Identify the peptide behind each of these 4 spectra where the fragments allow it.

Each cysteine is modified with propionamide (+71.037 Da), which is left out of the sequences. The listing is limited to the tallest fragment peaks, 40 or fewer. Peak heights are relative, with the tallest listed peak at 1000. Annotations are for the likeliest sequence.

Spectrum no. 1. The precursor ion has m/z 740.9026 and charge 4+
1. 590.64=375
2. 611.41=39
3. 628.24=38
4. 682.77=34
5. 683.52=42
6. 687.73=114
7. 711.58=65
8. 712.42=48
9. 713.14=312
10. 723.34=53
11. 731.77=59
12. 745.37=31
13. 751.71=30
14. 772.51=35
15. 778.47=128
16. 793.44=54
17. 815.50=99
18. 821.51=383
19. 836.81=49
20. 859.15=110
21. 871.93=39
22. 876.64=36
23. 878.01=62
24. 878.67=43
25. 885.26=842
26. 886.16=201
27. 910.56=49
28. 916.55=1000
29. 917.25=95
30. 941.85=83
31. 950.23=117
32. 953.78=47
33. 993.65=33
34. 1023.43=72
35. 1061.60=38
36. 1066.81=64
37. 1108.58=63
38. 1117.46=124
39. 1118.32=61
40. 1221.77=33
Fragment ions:
590.64 y16+++
628.24 b6
778.47 y21+++
821.51 y22+++ or b23+++
859.15 y23+++
885.26 y16++
916.55 y25+++
941.85 y17++
950.23 y26+++
1117.46 y20++
Possible identities: {"LTNGIEVTSYIPGIGHN(deam)LQEHSVVLIR": "25%", "LTNGIEVTSYIPGIGHNLQ(deam)EHSVVLIR": "10%", "something unlisted": "65%"}
The doubt is over which residue is modified.

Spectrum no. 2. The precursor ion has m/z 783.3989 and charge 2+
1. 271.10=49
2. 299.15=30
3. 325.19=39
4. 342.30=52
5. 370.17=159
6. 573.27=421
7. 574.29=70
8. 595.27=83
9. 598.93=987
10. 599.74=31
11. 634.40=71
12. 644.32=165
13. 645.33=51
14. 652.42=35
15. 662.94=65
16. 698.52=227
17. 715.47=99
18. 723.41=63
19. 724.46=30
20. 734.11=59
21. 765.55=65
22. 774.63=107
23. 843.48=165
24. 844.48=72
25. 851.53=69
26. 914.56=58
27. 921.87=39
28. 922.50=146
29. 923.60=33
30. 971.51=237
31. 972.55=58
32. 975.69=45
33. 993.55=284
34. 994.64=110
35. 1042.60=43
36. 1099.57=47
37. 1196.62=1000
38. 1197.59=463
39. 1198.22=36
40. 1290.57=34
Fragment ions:
271.10 a4
299.15 b4
342.30 a5
370.17 b5
573.27 y5
574.29 y5 isotope
595.27 b8
598.93 y14++
644.32 y6
645.33 y6 isotope
652.42 b9
662.94 y16++
698.52 y17++
715.47 y7
723.41 b10
724.46 b10 isotope
734.11 y18++
774.63 precursor-H2O++
843.48 y9
844.48 y9 isotope
851.53 b12
914.56 y10
922.50 b13
923.60 b13 isotope
971.51 y11
972.55 y11 isotope
993.55 b14
994.64 b14 isotope
1042.60 y12
1099.57 y13
1196.62 y14
1197.59 y14 isotope
1290.57 b17
Possible identities: {"VAAGAPGAGAGAAAPAEEK": "99%"}
Precursor error: -0.8 ppm

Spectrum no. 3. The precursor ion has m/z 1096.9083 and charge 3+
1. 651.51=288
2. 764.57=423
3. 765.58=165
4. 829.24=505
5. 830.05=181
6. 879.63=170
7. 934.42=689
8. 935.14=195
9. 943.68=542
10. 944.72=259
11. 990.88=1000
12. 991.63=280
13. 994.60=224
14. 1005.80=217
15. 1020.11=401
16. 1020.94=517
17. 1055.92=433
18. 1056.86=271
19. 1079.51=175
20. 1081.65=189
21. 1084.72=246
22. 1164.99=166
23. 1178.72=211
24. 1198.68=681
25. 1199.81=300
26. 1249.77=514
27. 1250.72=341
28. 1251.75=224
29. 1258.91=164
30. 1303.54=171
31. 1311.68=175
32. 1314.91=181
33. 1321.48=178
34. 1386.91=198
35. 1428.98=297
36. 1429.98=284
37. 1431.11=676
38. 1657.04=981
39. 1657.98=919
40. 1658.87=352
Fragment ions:
943.68 y9
944.72 y9 isotope
1020.11 y19++
1055.92 y20++
1178.72 b12
1249.77 b13
1250.72 b13 isotope
1314.91 b26++
1428.98 b28++
Possible identities: {"KLSTSVGDEGGFAPNLQSNEEALGLIIDAITK as its M+1 isotope": "80%", "something unlisted": "20%"}

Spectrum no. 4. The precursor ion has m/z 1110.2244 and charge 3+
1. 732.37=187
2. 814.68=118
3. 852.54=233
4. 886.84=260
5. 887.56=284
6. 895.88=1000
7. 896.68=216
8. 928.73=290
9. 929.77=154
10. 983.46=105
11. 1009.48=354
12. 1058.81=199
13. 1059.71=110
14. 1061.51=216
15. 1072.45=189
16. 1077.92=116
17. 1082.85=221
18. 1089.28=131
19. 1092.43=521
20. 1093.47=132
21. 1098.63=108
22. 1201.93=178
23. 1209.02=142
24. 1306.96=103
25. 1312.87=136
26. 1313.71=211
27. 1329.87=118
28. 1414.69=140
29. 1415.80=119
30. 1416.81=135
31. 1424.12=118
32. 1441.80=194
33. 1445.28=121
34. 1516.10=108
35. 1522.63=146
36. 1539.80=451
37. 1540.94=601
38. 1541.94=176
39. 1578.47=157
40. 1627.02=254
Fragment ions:
732.37 y6
895.88 y17++
928.73 y8
929.77 y8 isotope
1009.48 y20++
1058.81 y21++
1312.87 b14
1539.80 b17
1627.02 b18
Possible identities: {"AEVLN(deam)GGQGSVSIVGAVSPAGGDFTEPVTQNTLR": "40%", "AEVLNGGQGSVSIVGAVSPAGGDFTEPVTQN(deam)TLR": "10%", "something unlisted": "50%"}
The doubt is over which residue is modified.

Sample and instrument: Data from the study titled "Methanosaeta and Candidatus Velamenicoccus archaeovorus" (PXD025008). Protein digestion was performed with trypsin. The fragmentation method was CID, and the measurements were made on LTQ Orbitrap Velos. Expect fragment mass errors of up to 0.5 m/z.